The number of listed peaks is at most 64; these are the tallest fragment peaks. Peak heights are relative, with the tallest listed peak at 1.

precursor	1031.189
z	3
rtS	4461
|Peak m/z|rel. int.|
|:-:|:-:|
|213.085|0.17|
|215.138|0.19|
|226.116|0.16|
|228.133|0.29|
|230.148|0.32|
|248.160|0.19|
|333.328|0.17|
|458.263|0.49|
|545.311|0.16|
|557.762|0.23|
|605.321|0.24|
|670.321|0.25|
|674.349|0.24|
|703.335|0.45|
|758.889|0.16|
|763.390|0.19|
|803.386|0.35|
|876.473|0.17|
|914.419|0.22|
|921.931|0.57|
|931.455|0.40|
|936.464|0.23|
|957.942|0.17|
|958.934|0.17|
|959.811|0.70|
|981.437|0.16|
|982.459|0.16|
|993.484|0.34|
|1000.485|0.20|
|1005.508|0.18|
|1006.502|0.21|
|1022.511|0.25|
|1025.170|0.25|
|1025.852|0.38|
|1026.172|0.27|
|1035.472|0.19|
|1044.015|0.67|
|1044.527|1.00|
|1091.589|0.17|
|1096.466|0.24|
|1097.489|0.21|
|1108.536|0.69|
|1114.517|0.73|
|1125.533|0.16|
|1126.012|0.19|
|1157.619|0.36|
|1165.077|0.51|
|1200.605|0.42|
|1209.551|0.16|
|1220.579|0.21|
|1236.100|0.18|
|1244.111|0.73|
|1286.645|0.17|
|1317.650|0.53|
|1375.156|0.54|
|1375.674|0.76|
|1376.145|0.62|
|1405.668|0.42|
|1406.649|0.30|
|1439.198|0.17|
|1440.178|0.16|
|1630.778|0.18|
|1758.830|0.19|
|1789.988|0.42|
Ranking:
1. LTKDFSALESQLQDTQELLQEENRQK [0.99]
Modifications: none | Molecular formula: C131H215N37O49 | Monoisotopic mass: 3090.5469 Da | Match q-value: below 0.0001 | Protein match: Myosin-9 (MYH9, P35579) | Position in protein: 1299-1324 | Precursor neutral mass: 3090.545 Da | Order not shown by the fragments: D14-Q16, N23-K26
Fragment annotation: 545.311 [y4] | 674.349 [y5] | 803.386 [y6] | 931.455 [y7] | 1044.527 [y8] | 1157.619 [y9] | 1286.645 [y10] | 1630.778 [y13] | 1758.830 [y14] | 936.464 [y15++] | 1000.485 [y16++] | 1044.015 [y17++] | 1108.536 [y18++] | 1165.077 [y19++] | 1200.605 [y20++] | 1244.111 [y21++] | 1317.650 [y22++] | 1375.156 [y23++] | 1439.198 [y24++] | 993.484 [y25+++] | 215.138 [b2] | 458.263 [b4] | 605.321 [b5] | 763.390 [b7] | 876.473 [b8] | 1005.508 [b9] | 1220.579 [b11] | 914.419 [y7-NH3] | 1025.170 [parent-H2O+++] | 230.148 [int. TK]

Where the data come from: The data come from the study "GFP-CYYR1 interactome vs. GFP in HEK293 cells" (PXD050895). Organism of origin: Homo sapiens. Sample details: strain: HEK293; material: cell lysate; extract: GFP-Trap affinity pull-down. Digestion protease: trypsin. Instrument: Q Exactive HF-X, HCD.